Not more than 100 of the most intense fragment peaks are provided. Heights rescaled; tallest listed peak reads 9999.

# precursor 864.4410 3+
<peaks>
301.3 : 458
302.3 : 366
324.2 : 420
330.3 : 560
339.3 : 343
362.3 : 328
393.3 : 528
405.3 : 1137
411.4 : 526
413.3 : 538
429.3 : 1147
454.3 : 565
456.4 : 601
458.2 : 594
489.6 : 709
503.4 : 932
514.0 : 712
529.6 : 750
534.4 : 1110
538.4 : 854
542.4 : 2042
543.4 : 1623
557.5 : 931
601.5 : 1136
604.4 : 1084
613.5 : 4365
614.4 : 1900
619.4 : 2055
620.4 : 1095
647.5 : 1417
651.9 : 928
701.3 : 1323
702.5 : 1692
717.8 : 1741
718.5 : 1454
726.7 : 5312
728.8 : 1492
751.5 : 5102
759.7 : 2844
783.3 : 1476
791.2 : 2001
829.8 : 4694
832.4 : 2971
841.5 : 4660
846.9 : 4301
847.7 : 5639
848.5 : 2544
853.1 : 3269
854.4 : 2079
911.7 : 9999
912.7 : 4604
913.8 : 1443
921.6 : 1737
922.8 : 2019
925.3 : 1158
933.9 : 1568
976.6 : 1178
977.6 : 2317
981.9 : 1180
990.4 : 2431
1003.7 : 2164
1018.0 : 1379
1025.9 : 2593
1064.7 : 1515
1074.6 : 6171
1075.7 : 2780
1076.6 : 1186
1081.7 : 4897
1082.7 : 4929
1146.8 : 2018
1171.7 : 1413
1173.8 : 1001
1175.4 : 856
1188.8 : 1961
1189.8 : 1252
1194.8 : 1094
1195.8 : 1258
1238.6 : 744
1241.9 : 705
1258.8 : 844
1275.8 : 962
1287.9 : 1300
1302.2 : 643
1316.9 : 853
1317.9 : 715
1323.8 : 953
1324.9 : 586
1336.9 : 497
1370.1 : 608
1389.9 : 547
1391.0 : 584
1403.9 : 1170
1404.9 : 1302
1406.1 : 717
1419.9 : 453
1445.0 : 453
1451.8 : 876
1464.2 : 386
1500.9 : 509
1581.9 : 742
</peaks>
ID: EKFDVEVQNVSNQYGQLAIQGPK
Assignment confidence: 99%
Theoretical neutral mass: 2590.3027 Da; Precursor error: -0.6 ppm; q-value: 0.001; Precursor neutral mass: 2590.301 Da; Order not shown by the fragments: E1-F3, D4-V5, Q8-V10, G21-K23
What each peak is:
301.3: y3
405.3: b3
411.4: y4-H2O
429.3: y4
456.4: y9^2
542.4: y5
613.5: y6
614.4: y6 M+1
619.4: b5
620.4: b5 M+1
702.5: y13^2
726.7: y7
759.7: b13^2
847.7: b7
848.5: b7 M+1
854.4: y8
911.7: y9
912.7: y9 M+1
922.8: y17^2
933.9: b16^2
990.4: b17^2
1025.9: b18^2
1074.6: y10
1075.7: y10 M+1
1171.7: b10-NH3
1188.8: b10
1189.8: b10 M+1
1275.8: b11
1316.9: y12
1317.9: y12 M+1
1389.9: b12
1391.0: b12 M+1
1403.9: y13
1500.9: b13-NH3

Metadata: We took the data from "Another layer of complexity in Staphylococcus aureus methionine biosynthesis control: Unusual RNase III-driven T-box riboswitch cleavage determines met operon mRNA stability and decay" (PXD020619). Species sampled: Staphylococcus aureus subsp. aureus str. Newman. The sample: strain: Newman; material: cells; medium: chemically defined medium without methionine; treatment: methionine addition after methionine deprivation; dose: 10 mM methionine. The protease here was trypsin. Fragment masses are of low resolution, good to about 0.5 m/z.